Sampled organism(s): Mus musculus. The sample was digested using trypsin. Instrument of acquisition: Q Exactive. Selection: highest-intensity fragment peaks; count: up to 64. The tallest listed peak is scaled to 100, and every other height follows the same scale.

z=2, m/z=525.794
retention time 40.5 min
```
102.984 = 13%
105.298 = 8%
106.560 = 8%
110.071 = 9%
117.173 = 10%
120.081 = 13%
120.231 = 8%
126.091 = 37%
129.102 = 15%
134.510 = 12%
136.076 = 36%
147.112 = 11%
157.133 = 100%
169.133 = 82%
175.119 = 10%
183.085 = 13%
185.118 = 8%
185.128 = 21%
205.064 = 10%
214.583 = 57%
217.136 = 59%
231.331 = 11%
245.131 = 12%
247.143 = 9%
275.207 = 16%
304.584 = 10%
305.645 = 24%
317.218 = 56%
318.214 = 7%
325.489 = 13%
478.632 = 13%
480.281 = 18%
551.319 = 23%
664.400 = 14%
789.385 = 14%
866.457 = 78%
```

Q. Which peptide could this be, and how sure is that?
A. ALSDIAYK(+42.01)K
Confidence: 99%

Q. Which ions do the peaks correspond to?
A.
| m/z | ion |
|---|---|
| 126.091 | imm K(ac)-NH3 |
| 129.102 | y_1-H2O |
| 136.076 | imm Y |
| 147.112 | y_1 |
| 157.133 | a_2 |
| 185.128 | b_2 |
| 317.218 | y_2 |
| 480.281 | y_3 |
| 551.319 | y_4 |
| 664.400 | y_5 |
| 866.457 | y_7 |

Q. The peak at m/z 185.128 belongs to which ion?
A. That's b_2 at m/z 185.128, in other words the first 2 residues (AL), charge 1+.

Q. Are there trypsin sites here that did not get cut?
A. The peptide contains none.